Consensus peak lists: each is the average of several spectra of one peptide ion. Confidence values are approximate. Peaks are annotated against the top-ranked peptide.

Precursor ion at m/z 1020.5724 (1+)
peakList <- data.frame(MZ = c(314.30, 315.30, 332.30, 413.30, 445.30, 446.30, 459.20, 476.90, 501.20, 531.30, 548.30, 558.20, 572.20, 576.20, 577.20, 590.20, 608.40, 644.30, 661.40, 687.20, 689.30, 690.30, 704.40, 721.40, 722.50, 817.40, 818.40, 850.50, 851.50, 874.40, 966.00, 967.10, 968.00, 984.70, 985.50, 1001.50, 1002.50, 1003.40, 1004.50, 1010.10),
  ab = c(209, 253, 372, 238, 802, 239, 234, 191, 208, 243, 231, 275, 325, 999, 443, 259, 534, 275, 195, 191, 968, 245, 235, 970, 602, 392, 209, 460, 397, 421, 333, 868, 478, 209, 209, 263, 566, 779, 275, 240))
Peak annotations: 332.30 = y3; 445.30 = y4; 608.40 = y5; 721.40 = y6; 850.50 = y7; 413.30 = b4; 576.20 = b5; 689.30 = b6; 817.40 = b7; 874.40 = b8; 314.30 = y3-H2O; 704.40 = y6-NH3; 558.20 = b5-H2O; 548.30 = a5; 661.40 = a6; 1002.50 = prec-H2O; 446.30 = y4+i; 577.20 = b5+i; 690.30 = b6+i; 818.40 = b7+i
Putative peptide: AVELYIQGK [0.99]
Theoretical neutral mass: 1019.5651 Da; Share of listed intensity explained: 57%; Protein match: Voltage-dependent calcium channel subunit alpha-2/delta-1 (Cacna2d1, P54290)

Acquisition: Sample organism: Rattus norvegicus. For these spectra the fragmentation method was CID. Expect fragment mass errors of up to 0.5 m/z.